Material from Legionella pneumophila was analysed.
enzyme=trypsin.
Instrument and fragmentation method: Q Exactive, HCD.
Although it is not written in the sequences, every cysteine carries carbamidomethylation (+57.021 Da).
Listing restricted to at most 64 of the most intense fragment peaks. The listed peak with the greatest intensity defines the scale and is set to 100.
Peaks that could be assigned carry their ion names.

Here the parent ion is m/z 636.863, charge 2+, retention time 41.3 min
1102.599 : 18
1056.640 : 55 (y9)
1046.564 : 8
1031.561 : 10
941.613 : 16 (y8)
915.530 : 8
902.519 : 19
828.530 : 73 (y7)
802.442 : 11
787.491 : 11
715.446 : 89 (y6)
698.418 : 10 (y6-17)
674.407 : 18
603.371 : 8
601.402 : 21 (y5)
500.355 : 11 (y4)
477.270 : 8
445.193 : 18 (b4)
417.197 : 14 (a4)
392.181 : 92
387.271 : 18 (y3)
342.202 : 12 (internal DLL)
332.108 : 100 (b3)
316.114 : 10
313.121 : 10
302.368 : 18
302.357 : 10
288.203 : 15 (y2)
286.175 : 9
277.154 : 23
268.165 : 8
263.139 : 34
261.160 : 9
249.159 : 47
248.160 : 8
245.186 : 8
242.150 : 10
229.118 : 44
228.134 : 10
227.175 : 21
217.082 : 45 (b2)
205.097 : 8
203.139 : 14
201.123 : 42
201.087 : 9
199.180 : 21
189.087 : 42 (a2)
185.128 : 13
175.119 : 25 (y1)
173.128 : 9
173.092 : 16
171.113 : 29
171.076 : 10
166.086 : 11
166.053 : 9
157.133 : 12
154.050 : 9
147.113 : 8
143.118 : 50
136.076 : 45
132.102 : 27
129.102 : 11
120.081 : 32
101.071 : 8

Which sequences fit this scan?
SEDLLNTLVIR
Match probability: 99%